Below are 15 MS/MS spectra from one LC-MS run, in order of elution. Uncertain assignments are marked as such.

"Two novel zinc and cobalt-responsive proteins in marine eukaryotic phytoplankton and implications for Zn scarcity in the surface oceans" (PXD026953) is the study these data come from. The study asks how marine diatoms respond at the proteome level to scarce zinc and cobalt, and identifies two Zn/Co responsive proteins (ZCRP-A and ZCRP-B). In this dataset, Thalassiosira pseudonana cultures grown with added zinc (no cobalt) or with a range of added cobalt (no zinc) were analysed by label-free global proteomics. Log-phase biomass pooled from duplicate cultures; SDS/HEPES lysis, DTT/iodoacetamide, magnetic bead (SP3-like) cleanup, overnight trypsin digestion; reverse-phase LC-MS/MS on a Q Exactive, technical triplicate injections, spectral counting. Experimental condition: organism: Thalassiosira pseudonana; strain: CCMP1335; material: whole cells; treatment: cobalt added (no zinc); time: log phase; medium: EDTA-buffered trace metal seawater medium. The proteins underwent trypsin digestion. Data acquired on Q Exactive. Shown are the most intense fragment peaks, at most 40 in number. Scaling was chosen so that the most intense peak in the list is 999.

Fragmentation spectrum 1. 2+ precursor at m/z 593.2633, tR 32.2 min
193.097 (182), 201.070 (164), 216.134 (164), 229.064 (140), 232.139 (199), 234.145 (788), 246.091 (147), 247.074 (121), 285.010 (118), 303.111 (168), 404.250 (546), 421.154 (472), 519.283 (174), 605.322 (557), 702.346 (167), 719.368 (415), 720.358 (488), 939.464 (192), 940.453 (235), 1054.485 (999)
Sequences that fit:
1. MNGYNSN[+0.9840]GLSK (confidence 50%)
2. MN[+0.9840]GYNSNGLSK (confidence 25%)
3. MNGYN[+0.9840]SNGLSK (confidence 25%)
Localization is not certain.
Fragment annotation (first sequence):
- 1054.485: y10
- 234.145: y2
- 404.250: y4
- 720.358: y7
- 940.453: y9
- 519.283: y5
- 303.111: b3
- 702.346: y7-H2O
- 216.134: y2-H2O
- 246.091: b2
- 229.064: b2-NH3

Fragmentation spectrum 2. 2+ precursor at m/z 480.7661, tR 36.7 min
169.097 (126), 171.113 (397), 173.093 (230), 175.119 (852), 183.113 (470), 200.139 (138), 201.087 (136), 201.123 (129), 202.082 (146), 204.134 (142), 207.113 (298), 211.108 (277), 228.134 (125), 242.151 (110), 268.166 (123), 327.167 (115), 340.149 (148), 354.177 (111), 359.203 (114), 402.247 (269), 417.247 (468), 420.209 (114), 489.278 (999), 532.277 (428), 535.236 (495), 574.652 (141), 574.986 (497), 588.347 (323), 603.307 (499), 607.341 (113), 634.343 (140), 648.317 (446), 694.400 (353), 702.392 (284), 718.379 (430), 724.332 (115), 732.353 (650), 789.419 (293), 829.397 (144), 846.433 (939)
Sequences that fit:
1. LGSNVSNLR via the M+1 peak (confidence 99%)
Fragment annotation:
- 489.278: y4
- 175.119: y1
- 171.113: b2
- 588.347: y5
- 789.419: y7
- 702.392: y6
- 402.247: y3
- 354.177: b4-H2O

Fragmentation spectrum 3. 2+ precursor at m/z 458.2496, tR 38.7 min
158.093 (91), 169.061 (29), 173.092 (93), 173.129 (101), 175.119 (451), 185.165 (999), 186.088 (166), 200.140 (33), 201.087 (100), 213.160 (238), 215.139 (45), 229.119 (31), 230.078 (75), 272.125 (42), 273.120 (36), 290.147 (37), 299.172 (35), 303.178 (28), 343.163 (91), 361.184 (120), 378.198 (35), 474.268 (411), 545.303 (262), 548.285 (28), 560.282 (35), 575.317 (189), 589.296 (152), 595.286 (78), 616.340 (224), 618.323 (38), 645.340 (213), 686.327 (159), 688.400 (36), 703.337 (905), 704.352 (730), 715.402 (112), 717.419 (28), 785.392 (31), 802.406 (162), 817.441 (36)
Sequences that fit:
1. LVNDLADR (confidence 99%)
Fragment annotation:
- 185.165: a2
- 703.337: y6
- 175.119: y1
- 474.268: y4
- 213.160: b2
- 802.406: y7
- 589.296: y5
- 361.184: y3
- 343.163: int NDL
- 158.093: y1-NH3
- 230.078: int ND
- 290.147: y2
- 273.120: y2-NH3
- 229.119: int DL

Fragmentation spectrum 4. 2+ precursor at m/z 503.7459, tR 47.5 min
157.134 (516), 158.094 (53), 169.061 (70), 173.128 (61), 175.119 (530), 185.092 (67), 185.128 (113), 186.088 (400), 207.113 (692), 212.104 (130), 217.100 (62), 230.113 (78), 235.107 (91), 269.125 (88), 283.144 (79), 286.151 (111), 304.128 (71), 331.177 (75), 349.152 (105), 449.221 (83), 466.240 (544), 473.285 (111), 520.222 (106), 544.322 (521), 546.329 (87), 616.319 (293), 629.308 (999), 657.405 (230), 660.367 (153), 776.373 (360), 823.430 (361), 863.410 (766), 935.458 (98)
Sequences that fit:
1. AASFYYQR via the M+1 peak (confidence 99%)
Fragment annotation:
- 629.308: y4
- 863.410: y6
- 207.113: int SF-CO
- 466.240: y3
- 175.119: y1
- 776.373: y5
- 212.104: b3-H2O
- 286.151: y2-NH3
- 235.107: int SF
- 449.221: y3-NH3
- 230.113: b3
- 158.094: y1-NH3

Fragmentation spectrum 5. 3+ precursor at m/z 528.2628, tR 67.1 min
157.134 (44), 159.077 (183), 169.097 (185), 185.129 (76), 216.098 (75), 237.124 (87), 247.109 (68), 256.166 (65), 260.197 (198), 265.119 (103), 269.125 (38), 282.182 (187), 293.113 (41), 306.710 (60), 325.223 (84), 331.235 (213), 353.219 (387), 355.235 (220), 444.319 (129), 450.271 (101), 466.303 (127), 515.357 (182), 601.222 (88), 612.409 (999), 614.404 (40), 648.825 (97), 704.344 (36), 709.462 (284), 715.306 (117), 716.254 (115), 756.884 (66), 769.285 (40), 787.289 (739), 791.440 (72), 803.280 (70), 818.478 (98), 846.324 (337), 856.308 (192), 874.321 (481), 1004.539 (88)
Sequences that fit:
1. ASQYEADSPPALALK with a sodium ion in place of a proton (+21.982 Da) (unlocalised) (confidence 90%)
Fragment annotation:
- 612.409: y6
- 787.289: b7
- 874.321: b8
- 353.219: int PALA
- 846.324: a8
- 709.462: y7
- 355.235: y7^2
- 331.235: y3
- 260.197: y2
- 856.308: b8-H2O
- 282.182: int PAL
- 169.097: int PA
- 159.077: b2
- 515.357: y5
- 444.319: y4
- 466.303: int PALAL
- 265.119: int YE-CO
- 450.271: int PPALA
- 648.825: y12^2
- 1004.539: y10
- 185.129: int AL
- 216.098: int SQ
- 256.166: int ALA
- 306.710: y6^2
- 157.134: int AL-CO
- 293.113: int YE
- 769.285: b7-H2O
- 269.125: b3-H2O
- 704.344: y13-NH3^2

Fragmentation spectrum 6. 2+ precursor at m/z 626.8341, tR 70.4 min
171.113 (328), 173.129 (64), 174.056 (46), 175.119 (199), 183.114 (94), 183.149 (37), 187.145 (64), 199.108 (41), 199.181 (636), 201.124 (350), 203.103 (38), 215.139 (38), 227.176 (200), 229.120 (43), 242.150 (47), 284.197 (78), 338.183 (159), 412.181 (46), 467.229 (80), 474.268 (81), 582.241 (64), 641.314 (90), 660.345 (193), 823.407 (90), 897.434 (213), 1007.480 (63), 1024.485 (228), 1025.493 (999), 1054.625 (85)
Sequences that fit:
1. LIGATTLDEYR via the M+1 peak (confidence 99%)
Fragment annotation:
- 1025.493: y9
- 199.181: a2
- 201.124: int LD-CO
- 171.113: int IG
- 897.434: y7
- 227.176: b2
- 175.119: y1
- 338.183: y2
- 467.229: y3
- 284.197: b3
- 187.145: int TL-CO
- 1007.480: y9-H2O
- 242.150: int IGA
- 229.120: int LD
- 215.139: int TL
- 203.103: int TT

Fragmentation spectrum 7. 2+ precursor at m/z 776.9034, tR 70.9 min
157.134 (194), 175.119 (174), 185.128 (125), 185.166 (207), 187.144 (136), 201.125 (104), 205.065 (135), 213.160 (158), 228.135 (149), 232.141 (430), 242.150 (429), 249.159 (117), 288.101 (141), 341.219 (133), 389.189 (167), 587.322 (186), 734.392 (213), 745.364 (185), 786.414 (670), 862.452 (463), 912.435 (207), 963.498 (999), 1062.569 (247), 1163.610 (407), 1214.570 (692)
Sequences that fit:
1. ALGM[+15.9949]TVTQFNQIGR via the M+1 peak (confidence 99%)
Fragment annotation:
- 963.498: y8
- 862.452: y7
- 232.141: y2
- 242.150: b3
- 1163.610: y10
- 1062.569: y9
- 734.392: y6
- 157.134: a2
- 587.322: y5
- 175.119: y1
- 389.189: b4
- 205.065: int GM[+15.9949]
- 185.128: b2
- 201.125: int TV

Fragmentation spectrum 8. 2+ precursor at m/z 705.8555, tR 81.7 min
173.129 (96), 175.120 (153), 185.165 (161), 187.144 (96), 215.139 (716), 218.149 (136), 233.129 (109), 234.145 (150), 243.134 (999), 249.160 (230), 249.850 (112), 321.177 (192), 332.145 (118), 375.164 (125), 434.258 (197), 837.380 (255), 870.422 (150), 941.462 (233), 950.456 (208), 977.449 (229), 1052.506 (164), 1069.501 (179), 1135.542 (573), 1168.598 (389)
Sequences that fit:
1. LEVQAIADDISSK + a sodium ion in place of a proton (+21.982 Da) (site open) (confidence 90%)
Fragment annotation:
- 243.134: b2
- 215.139: a2
- 1168.598: y11
- 941.462: y9
- 977.449: b9
- 434.258: y4
- 321.177: y3
- 1069.501: y10
- 1052.506: y10-NH3
- 870.422: y8
- 234.145: y2

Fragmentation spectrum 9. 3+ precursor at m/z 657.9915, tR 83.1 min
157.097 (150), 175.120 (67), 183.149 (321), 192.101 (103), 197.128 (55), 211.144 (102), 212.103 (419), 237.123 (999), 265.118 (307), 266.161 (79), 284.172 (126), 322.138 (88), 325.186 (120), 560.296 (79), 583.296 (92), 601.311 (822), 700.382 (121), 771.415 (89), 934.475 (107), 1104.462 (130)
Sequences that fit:
1. TYGVEYPNLYAVPGYHK via the M+1 peak (confidence 80%)
2. TYGVEYPN[+0.9840]LYAVPGYHK (confidence 10%)
The extra dalton could be deamidation or an isotope peak.
Fragment annotation (first sequence):
- 237.123: a2
- 601.311: y5
- 212.103: int PN
- 265.118: b2
- 157.097: int GV
- 284.172: y2
- 700.382: y6
- 325.186: int PNL
- 934.475: y8
- 771.415: y7
- 322.138: b3
- 266.161: y2-H2O
- 197.128: int VP

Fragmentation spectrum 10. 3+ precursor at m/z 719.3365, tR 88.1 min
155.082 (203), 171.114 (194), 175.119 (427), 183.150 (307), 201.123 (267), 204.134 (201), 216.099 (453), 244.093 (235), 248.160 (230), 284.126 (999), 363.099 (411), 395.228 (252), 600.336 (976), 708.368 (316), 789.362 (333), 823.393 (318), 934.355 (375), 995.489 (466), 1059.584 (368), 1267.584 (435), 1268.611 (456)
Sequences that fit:
1. SQQDIC[+57.0215]SDLLATDQNAFTK via the M+1 peak (confidence 90%)
Fragment annotation:
- 216.099: b2
- 363.099: int C[+57.0215]SD
- 934.355: b8
- 823.393: y7
- 708.368: y6
- 395.228: y3
- 248.160: y2

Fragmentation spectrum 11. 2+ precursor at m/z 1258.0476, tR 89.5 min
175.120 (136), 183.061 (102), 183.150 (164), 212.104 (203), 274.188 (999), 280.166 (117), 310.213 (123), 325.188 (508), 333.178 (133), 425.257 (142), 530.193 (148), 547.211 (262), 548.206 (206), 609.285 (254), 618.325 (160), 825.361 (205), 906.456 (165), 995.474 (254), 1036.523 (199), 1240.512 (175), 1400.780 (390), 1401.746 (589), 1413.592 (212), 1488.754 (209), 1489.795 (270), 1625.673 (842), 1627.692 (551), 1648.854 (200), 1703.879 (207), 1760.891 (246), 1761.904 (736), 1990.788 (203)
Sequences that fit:
1. QYGTDPLNPDSDTDGLTDFEEGK via the M+1 peak (confidence 90%)
Fragment annotation:
- 1625.673: y15
- 325.188: int PLN
- 547.211: b5-H2O
- 609.285: y5
- 995.474: y9
- 1413.592: y13
- 548.206: b5-NH3
- 825.361: y7
- 333.178: y3

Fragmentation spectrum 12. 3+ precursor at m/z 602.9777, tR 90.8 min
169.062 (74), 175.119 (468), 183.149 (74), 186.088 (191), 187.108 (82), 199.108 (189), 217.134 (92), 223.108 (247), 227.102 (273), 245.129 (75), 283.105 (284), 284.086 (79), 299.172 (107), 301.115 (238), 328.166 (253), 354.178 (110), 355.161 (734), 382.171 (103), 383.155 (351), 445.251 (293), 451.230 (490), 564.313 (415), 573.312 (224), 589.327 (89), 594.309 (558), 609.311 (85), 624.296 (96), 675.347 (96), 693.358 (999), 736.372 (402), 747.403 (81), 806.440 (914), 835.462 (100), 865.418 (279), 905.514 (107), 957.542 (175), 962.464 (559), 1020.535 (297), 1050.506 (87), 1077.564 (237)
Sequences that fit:
1. QGLPFTLSPEYQAAQR via the M+1 peak (confidence 99%)
Fragment annotation:
- 962.464: y8
- 175.119: y1
- 736.372: y6
- 445.251: y4
- 865.418: y7
- 573.312: y5
- 186.088: b2
- 299.172: b3
- 169.062: b2-NH3

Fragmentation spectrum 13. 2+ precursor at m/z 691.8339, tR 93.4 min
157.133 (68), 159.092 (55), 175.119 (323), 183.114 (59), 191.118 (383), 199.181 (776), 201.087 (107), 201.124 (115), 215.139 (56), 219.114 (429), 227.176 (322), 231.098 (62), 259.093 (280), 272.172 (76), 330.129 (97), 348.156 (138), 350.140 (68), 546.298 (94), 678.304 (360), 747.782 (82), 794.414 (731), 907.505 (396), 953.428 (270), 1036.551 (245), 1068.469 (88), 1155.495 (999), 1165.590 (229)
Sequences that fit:
1. IISDFQGWMER via the M+1 peak (confidence 99%)
Fragment annotation:
- 1155.495: y9
- 199.181: a2
- 678.304: y5
- 175.119: y1
- 227.176: b2
- 953.428: y7
- 201.124: int IS
- 1068.469: y8
- 183.114: int IS-H2O
- 159.092: imm. W

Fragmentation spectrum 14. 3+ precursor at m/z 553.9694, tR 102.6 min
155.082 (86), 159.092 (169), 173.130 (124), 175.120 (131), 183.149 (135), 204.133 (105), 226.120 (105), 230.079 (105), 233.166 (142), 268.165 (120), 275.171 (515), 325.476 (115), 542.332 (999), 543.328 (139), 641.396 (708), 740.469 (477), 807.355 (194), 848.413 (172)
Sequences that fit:
1. STEFDNILVVGPIAGK (confidence 90%)
Fragment annotation:
- 542.332: y6
- 641.396: y7
- 275.171: y3
- 740.469: y8
- 807.355: b7
- 268.165: int GPI
- 230.079: int DN
- 204.133: y2
- 155.082: int GP

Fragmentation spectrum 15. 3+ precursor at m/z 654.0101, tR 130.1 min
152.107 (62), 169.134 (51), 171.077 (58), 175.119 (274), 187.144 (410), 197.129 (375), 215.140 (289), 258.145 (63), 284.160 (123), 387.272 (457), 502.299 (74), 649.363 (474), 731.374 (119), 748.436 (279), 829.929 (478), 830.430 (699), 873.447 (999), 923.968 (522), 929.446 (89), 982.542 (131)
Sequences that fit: unassigned